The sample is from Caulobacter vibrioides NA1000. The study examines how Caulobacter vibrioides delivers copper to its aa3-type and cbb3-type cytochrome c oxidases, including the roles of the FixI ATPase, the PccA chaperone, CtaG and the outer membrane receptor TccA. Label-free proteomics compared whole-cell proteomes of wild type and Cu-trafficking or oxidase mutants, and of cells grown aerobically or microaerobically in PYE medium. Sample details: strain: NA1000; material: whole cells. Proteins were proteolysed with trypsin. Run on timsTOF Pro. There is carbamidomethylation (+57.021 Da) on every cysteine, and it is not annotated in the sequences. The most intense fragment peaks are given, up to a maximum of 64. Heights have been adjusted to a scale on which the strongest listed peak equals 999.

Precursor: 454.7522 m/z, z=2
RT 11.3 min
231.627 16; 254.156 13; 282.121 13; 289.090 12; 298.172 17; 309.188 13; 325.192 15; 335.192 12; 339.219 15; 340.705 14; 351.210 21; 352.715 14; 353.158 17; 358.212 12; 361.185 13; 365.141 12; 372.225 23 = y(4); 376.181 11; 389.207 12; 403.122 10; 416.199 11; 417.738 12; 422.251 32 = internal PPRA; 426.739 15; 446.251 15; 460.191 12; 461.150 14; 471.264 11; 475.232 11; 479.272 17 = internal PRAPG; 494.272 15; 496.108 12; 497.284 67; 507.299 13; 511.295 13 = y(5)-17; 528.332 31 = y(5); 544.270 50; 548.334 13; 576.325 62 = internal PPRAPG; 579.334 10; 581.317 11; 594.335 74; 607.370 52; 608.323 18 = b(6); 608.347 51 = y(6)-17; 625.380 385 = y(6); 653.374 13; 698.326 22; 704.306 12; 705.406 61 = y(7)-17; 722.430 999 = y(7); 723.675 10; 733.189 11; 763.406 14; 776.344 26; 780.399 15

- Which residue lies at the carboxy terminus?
  Lysine, i.e. K.

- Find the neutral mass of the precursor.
  Taking the proton mass 1.00728 off the m/z and then multiplying by 2 gives 907.490 Da.

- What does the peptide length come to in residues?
  Residues: 9.

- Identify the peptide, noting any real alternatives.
  GEPPRAPGK, probability 99%